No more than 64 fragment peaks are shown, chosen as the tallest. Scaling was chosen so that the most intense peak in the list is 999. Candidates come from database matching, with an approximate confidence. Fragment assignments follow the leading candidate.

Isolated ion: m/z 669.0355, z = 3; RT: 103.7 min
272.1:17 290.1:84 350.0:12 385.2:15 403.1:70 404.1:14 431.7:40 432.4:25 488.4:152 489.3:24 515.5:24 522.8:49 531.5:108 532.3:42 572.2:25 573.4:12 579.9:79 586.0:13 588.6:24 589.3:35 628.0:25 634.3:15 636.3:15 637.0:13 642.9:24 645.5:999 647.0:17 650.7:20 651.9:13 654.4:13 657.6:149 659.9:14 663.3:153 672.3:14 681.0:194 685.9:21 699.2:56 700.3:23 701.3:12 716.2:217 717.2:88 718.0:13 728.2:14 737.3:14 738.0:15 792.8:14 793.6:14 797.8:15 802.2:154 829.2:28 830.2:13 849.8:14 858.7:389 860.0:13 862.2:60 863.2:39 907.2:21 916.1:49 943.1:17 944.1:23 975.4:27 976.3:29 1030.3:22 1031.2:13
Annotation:
290.1,y2 +DR
403.1,y3 +I
716.2,y6 +ANQ
829.2,y7 +L
1030.3,y9 +SN
515.5,y9++
572.2,y10++ +L
862.2,b5
975.4,b6 +L
488.4,b6++
531.5,b7++ +S
588.6,b8++ +N
645.5,b9++ +L
681.0,b10++ +A
802.2,b12++ +NQ
858.7,b13++ +I
916.1,b14++ +D
628.0,y5-NH3
522.8,b7-H2O++
663.3,prec-H2O+++
404.1,y3 isotope
717.2,y6 isotope
830.2,y7 isotope
863.2,b5 isotope
1031.2,y9 isotope
Assignment: (tmt)-DLQLYLSNLANQIDR (near certain)
Mods: a TMT 6/10/11-plex tag on the N-terminus
Calculated monoisotopic mass: 2004.0843 Da
Precursor mass error: +0.2 ppm
Intensity explained: 76%
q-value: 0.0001
Taxon: Mus musculus
Stretches of unproven order: D1-Y5, N11-Q12

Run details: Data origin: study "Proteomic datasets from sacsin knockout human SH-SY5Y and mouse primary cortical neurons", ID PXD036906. Source organism: Mus musculus. Digestion enzyme: trypsin. Peptides were fragmented with CID. Fragment m/z values are accurate only to about 0.5.